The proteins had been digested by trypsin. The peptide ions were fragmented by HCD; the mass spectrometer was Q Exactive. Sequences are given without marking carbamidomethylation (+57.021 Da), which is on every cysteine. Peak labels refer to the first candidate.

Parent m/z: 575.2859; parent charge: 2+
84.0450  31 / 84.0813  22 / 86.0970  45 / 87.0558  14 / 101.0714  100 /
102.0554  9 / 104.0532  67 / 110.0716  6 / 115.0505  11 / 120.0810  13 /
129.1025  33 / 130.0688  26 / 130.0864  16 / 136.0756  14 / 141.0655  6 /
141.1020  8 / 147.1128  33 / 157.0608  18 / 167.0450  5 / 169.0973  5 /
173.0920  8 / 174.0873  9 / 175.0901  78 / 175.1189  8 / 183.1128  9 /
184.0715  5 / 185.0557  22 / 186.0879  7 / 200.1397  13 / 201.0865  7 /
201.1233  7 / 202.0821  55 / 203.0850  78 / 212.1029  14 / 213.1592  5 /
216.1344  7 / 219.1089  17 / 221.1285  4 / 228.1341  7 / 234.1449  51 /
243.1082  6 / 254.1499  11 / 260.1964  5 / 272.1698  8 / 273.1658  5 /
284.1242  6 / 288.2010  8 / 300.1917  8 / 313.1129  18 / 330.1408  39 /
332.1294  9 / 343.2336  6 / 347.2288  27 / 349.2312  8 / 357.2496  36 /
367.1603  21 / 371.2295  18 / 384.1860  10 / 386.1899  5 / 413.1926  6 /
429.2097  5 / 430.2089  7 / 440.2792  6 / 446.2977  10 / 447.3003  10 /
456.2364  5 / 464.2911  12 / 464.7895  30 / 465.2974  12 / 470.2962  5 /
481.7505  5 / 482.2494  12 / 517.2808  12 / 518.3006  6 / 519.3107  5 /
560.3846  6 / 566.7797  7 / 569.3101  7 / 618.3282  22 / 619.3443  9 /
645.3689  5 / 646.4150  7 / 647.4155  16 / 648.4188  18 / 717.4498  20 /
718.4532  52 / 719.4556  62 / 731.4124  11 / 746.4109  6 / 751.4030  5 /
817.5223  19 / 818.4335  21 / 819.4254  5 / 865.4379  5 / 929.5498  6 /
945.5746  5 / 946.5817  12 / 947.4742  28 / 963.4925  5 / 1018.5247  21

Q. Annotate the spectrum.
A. 84.05 (imm. E-H2O) | 84.08 (imm. K-NH3) | 86.10 (imm. L/I) | 102.06 (imm. E) | 104.05 (imm. M) | 129.10 (y1-H2O) | 130.09 (y1-NH3) | 147.11 (y1) | 175.09 (a2) | 203.09 (b2) | 260.20 (y2) | 332.13 (b3) | 357.25 (y3) | 517.28 (y4) | 618.33 (y5) | 731.41 (y6) | 1018.52 (y9)

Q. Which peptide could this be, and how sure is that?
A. MAESLTCPLK
How sure: confident

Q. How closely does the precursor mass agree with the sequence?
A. Computed m/z 575.2858, giving +0.2 ppm error.

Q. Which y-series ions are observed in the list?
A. y1, y2, y3, y4, y5, y6 and y9.

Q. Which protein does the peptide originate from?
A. Xaa-Pro dipeptidyl-peptidase C-terminal domain-containing protein (NEMVEDRAFT_v1g136834, A7SXL0), residues 254 to 263; it is shared, with other genes numbering 2.